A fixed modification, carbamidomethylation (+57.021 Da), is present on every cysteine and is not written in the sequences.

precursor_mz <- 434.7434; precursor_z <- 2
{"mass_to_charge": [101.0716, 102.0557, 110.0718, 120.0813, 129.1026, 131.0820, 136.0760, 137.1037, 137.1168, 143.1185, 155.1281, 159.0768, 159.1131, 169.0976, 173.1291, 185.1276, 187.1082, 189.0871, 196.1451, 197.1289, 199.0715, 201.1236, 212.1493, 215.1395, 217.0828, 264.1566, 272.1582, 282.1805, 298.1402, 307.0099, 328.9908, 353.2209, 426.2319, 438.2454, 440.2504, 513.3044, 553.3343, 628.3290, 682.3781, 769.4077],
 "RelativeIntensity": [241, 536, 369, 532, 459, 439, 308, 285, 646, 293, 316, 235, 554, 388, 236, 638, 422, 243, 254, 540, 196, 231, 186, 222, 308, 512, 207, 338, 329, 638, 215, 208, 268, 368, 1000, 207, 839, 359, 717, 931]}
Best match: VSELSAPR[Label:13C(6)15N(4)], 0.99
Mods: a heavy SILAC label on R8; Molecular formula: C30[13C]6H63N7[15N]4O13; Theoretical neutral mass: 867.4690 Da; Precursor error: +3.8 ppm; Share of listed intensity explained: 56%; Cleavages seen: 7 of 7; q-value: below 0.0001; Neutral mass: 867.472 Da
Annotation:
  185.1276 y1
  282.1805 y2
  353.2209 y3
  440.2504 y4
  553.3343 y5
  682.3781 y6
  769.4077 y7
  187.1082 b2
  169.0976 b2-H2O
  298.1402 b3-H2O
  159.1131 a2
  426.2319 precursor-NH3++
  131.0820 int SA-CO
  159.0768 int SA
  173.1291 int LS-CO
  189.0871 int SE-CO
  199.0715 int SE-H2O
  201.1236 int LS
  217.0828 int SE
  102.0557 E immonium

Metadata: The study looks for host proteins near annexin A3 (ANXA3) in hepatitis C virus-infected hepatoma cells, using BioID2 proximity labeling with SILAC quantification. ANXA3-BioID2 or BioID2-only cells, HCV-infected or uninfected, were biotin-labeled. SILAC-labeled Huh7.5 cells, biotin labeling, streptavidin pull-down of mixed light/heavy lysates, SDS-PAGE and in-gel trypsin digestion; nanoAcquity C18 60 min gradient, Q Exactive DDA top15 HCD. Conditions of this sample: organism: Homo sapiens; hepatitis C virus; strain: Huh7.5; material: cell lysate streptavidin pull-down; extract: biotinylated proteins, streptavidin enrichment, in-gel trypsin digest. The proteins were cleaved with trypsin. Mass spectrometer Q Exactive, fragmentation HCD.